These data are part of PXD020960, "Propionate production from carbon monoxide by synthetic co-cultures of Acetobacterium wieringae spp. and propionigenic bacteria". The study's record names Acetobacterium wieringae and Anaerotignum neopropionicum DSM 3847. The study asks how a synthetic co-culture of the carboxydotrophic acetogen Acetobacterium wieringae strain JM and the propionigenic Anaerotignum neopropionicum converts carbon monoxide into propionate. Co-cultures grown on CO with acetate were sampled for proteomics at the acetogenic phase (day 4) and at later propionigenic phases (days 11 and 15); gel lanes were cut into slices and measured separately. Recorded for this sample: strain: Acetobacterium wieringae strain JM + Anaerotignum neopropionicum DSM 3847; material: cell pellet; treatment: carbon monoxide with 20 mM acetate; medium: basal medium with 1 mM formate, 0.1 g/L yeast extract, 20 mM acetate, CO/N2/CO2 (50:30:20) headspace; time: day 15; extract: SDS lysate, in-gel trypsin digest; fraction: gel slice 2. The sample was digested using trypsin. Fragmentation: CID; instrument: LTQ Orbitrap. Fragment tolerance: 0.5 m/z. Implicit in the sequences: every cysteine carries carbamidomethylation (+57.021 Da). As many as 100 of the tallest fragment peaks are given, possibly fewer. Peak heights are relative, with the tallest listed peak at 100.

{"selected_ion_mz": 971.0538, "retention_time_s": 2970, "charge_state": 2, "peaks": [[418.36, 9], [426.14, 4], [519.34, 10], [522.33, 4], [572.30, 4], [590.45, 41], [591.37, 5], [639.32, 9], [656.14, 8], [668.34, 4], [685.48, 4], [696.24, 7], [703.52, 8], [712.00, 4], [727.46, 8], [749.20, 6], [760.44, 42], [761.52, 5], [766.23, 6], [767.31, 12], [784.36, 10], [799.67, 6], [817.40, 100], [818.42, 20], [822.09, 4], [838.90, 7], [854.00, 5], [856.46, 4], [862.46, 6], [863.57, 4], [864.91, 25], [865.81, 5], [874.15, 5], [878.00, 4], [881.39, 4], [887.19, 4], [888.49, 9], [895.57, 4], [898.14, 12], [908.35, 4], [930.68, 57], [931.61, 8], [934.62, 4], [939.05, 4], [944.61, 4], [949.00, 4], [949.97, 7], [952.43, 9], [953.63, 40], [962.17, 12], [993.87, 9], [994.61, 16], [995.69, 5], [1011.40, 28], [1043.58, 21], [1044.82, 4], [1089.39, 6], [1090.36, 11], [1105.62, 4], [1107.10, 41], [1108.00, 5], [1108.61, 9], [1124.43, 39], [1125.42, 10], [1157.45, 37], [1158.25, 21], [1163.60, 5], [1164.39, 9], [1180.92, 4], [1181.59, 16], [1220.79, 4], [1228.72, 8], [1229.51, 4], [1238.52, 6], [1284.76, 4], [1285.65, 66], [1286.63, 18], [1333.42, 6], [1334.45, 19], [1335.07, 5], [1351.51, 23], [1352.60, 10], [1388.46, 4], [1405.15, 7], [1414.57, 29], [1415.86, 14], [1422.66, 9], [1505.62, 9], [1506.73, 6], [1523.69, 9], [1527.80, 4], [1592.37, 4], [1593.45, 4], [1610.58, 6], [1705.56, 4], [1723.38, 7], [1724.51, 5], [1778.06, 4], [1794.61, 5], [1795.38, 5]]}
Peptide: IVSNLEGANLLGGIATSLAK, probability 99%
Modified residues: none; Theoretical neutral mass: 1940.0942 Da; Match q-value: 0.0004; Observed mass: 1940.093 Da; Order not shown by the fragments: I1-V2, S3-N4, S17-K20
Assignments: 418.36 y4; 519.34 y5; 522.33 y11(2+); 572.30 y6-H2O; 590.45 y6; 591.37 y6 M+1; 639.32 b6-NH3; 656.14 b6; 696.24 b7-NH3; 703.52 y7; 760.44 y8; 761.52 y8 M+1; 766.23 b8-H2O; 767.31 b8-NH3; 784.36 b8; 817.40 y9; 818.42 y9 M+1; 864.91 y18(2+); 881.39 b9-NH3; 898.14 b9; 930.68 y10; 931.61 y10 M+1; 962.17 parent-H2O(2+); 1011.40 b10; 1043.58 y11; 1124.43 b11; 1125.42 b11 M+1; 1157.45 y12; 1163.60 b12-H2O; 1164.39 b12-NH3; 1181.59 b12; 1228.72 y13; 1238.52 b13; 1285.65 y14; 1286.63 y14 M+1; 1351.51 b14; 1352.60 b14 M+1; 1414.57 y15; 1422.66 b15; 1505.62 b16-H2O; 1523.69 b16; 1527.80 y16